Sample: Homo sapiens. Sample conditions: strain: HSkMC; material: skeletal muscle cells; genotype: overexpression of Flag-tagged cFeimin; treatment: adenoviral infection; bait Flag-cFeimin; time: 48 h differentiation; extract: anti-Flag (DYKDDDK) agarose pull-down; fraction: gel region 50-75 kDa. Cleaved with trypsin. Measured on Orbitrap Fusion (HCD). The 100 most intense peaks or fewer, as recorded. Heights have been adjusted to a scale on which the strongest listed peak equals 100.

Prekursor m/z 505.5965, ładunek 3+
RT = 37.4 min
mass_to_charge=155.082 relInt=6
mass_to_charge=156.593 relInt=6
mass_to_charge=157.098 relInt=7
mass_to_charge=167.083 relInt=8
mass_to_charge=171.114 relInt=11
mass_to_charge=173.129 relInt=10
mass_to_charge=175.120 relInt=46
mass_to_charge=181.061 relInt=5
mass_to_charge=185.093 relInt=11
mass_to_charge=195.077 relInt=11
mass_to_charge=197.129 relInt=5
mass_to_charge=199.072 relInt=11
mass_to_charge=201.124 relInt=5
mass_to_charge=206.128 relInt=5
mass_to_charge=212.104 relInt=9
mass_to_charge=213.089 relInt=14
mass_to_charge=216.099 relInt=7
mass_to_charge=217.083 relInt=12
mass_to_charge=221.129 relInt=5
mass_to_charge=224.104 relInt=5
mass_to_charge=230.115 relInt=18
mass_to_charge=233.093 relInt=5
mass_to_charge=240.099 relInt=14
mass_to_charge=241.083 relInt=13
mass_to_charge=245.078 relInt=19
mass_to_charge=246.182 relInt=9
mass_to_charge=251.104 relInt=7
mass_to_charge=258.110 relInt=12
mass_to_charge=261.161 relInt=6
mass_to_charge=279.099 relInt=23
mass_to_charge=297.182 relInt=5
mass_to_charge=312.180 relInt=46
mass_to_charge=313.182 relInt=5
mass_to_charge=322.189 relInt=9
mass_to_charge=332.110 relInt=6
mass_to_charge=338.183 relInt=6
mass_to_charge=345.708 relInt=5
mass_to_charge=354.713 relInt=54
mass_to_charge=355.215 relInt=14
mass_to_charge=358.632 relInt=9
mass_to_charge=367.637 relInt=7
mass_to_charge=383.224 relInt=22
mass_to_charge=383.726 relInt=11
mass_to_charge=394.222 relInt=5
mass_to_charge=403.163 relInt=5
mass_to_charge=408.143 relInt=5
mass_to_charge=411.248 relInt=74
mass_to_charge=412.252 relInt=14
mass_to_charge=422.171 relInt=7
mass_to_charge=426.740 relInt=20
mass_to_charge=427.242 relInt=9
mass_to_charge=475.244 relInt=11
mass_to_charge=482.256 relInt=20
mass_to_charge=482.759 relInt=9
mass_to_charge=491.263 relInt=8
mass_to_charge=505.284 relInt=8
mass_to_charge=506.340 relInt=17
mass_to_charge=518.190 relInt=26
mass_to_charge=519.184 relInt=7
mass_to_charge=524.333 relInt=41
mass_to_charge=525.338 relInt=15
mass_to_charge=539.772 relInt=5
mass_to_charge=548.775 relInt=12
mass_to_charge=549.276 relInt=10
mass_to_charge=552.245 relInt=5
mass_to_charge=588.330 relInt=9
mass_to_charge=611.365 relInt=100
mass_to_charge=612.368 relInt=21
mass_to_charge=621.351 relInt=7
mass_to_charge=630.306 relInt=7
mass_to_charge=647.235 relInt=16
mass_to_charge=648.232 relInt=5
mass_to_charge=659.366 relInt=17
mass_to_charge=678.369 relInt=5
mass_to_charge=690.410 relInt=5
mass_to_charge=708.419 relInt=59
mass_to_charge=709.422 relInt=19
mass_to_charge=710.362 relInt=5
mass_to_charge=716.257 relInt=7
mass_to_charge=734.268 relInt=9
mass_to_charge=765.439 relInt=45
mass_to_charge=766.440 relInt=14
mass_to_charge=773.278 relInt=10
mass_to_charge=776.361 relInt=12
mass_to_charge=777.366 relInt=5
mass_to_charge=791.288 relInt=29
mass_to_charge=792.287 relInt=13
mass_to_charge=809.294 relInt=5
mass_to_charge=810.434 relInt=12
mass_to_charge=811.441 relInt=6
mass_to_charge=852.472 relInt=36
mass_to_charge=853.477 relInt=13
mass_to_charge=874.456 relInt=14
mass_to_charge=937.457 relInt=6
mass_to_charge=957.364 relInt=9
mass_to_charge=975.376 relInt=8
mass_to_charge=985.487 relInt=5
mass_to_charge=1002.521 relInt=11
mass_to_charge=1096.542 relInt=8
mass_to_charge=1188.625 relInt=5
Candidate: PTQSVQSQALHYR, probable
Calculated mass: 1513.7637 Da
Precursor mass error: +2.6 ppm
Explained intensity: 10%
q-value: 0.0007
Protein: Serine/threonine-protein kinase TAO3 (TAOK3, Q9H2K8)
Location: 418-430
Order not fixed by the main ion series: P1-Q3, S4-V5
Assigned peaks:
- a2, 171.114
- y1, 175.120
- y2, 338.183
- y6^2, 394.222
- y3, 475.244
- y4, 588.330
- y5, 659.366
- y7, 874.456
- y8-NH3, 985.487
- y8, 1002.521
- y10, 1188.625